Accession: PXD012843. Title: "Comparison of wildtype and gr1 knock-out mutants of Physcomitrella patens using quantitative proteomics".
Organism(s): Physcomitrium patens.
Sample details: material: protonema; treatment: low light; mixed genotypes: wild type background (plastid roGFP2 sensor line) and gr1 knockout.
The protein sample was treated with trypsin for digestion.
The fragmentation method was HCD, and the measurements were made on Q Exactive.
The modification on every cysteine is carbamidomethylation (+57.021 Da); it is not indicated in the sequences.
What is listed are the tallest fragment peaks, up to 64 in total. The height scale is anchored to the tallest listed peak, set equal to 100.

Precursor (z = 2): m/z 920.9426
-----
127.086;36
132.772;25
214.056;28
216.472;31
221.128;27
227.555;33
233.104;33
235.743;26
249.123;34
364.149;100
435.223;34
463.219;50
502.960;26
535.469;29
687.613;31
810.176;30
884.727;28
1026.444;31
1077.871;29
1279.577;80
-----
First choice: TFDVVGPVCESADFLGK
Reliability: 90%
Chemical formula: C82H125N19O27S
Theoretical neutral mass: 1839.8713 Da
Intensity explained: 48%
Bonds covered: 5 of 16
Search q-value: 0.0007
Observed mass: 1839.871 Da
Order not fixed by the main ion series: T1-F2, G6-V8, C9-K17
Peak assignments: y9 1026.444, y12 1279.577, b2 249.123, b3 364.149, b4 463.219, a2 221.128, a4 435.223